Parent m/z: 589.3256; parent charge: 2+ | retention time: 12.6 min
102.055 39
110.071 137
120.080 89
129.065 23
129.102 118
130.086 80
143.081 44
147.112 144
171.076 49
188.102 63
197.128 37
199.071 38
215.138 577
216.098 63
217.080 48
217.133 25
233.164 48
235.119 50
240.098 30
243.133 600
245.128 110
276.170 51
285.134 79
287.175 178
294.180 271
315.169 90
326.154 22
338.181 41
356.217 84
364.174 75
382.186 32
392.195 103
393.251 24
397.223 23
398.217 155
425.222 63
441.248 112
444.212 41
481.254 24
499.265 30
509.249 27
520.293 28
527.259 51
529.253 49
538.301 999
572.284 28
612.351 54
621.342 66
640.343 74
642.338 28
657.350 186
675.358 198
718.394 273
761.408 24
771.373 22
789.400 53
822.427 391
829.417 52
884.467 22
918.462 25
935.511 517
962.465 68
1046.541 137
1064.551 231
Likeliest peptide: LEIFHPFFK - 99%
Precursor error: +3.0 ppm
Matched intensity: 75%
Bond coverage: 8 of 8
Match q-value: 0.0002
Residues the ladder does not order: none
Fragment annotation:
102.055 39 E immonium
110.071 137 H immonium
120.080 89 F immonium
129.065 23 none
129.102 118 y(1)-H2O+
130.086 80 y(1)-NH3+
143.081 44 none
147.112 144 y(1)+
171.076 49 none
188.102 63 none
197.128 37 none
199.071 38 none
215.138 577 a(2)+
216.098 63 none
217.080 48 none
217.133 25 PF-CO internal
233.164 48 none
235.119 50 HP internal
240.098 30 none
243.133 600 b(2)+
245.128 110 PF internal
276.170 51 y(2)-H2O+
285.134 79 FH internal
287.175 178 none
294.180 271 y(2)+
315.169 90 none
326.154 22 none
338.181 41 y(5)++
356.217 84 b(3)+
364.174 75 none
382.186 32 FHP internal
392.195 103 PFF internal
393.251 24 none
397.223 23 none
398.217 155 IFH internal
425.222 63 none
441.248 112 y(3)+
444.212 41 none
481.254 24 none
499.265 30 none
509.249 27 none
520.293 28 y(4)-H2O+
527.259 51 EIFH internal
529.253 49 FHPF internal
538.301 999 y(4)+
572.284 28 none
612.351 54 a(5)+
621.342 66 none
640.343 74 b(5)+
642.338 28 none
657.350 186 none
675.358 198 y(5)+
718.394 273 none
761.408 24 none
771.373 22 none
789.400 53 none
822.427 391 y(6)+
829.417 52 none
884.467 22 b(7)+
918.462 25 none
935.511 517 y(7)+
962.465 68 none
1046.541 137 y(8)-H2O+
1064.551 231 y(8)+

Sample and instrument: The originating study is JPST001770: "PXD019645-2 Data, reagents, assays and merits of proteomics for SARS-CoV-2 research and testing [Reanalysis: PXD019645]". Cleavage enzyme: trypsin. Spectrometer: Orbitrap Fusion Lumos.